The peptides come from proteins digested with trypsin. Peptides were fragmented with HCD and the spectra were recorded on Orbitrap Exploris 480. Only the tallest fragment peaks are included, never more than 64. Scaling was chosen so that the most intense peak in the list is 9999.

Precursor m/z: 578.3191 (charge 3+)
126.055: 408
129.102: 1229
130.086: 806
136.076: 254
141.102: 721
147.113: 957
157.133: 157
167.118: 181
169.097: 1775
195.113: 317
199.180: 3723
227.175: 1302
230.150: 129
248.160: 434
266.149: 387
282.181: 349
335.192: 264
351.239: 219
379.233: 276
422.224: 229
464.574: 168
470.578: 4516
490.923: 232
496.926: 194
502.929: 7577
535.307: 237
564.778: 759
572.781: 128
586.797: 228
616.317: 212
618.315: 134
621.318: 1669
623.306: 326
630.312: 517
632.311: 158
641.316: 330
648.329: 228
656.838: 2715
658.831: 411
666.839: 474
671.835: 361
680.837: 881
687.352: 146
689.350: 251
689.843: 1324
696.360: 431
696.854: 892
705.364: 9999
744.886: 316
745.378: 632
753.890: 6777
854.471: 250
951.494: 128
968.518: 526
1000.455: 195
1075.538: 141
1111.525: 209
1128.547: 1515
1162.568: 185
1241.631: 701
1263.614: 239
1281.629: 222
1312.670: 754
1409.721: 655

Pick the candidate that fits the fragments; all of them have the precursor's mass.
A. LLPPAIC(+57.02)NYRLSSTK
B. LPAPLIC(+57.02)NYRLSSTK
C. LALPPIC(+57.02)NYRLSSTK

Answer: A (LLPPAIC(+57.02)NYRLSSTK). The b and y ion matches total 17 for A, 13 for B and 11 for C.

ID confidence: very high
Fragment assignments: y12++ (705.36); y13+++ (502.93); y13++ (753.89); y12+++ (470.58); a2 (199.18); y11++ (656.84); internal PA (169.10); y10++ (621.32); y9 (1128.55); b2 (227.18); y1-H2O (129.10); y1 (147.11); y12-NH3++ (696.85); y1-NH3 (130.09); y9++ (564.78); y11 (1312.67); internal PA-CO (141.10); y10 (1241.63); y12 (1409.72); y13-NH3++ (745.38); y8 (968.52); y2 (248.16); y12-H2O++ (696.36); internal PPA (266.15); internal PAI (282.18); internal PP (195.11); y13-H2O++ (744.89); internal LPPA (379.23); y3 (335.19); immonium Y (136.08); y7 (854.47); y5 (535.31); y4 (422.22); y11-NH3++ (648.33); y9-NH3 (1111.53); internal PP-CO (167.12); y2-H2O (230.15); y8-NH3 (951.49)